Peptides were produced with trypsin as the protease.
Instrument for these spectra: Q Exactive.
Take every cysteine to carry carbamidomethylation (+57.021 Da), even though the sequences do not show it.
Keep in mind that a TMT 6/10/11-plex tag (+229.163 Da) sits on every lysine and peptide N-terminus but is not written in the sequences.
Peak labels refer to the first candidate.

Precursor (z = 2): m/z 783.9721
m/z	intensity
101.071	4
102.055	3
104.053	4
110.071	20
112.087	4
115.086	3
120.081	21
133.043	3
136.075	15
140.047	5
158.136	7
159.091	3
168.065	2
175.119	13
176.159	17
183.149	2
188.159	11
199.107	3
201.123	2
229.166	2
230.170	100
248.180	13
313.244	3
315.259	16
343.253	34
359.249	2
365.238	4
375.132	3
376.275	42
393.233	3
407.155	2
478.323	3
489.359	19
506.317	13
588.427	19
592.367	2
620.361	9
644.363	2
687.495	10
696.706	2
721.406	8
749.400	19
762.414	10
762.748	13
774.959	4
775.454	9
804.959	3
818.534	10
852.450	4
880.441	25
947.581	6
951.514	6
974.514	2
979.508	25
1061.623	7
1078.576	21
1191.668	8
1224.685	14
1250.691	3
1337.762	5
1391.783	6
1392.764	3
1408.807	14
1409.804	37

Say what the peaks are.
102.055	immonium E
104.053	immonium M
136.075	immonium Y
230.170	tag ion
315.259	a1+
343.253	b1+
359.249	y1-NH3+
375.132	int. NEM
376.275	y1+
407.155	int. YNE
478.323	a2+
489.359	y2+
506.317	b2+
588.427	y3+
592.367	a3+
620.361	b3+
687.495	y4+
721.406	a4+
749.400	b4+
774.959	prec-H2O++
775.454	prec-NH3++
818.534	y5+
852.450	a5+
880.441	b5+
947.581	y6+
951.514	a6+
979.508	b6+
1061.623	y7+
1078.576	b7+
1191.668	b8+
1224.685	y8+

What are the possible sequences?
1) LYNEMVVLK - confident

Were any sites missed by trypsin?
No.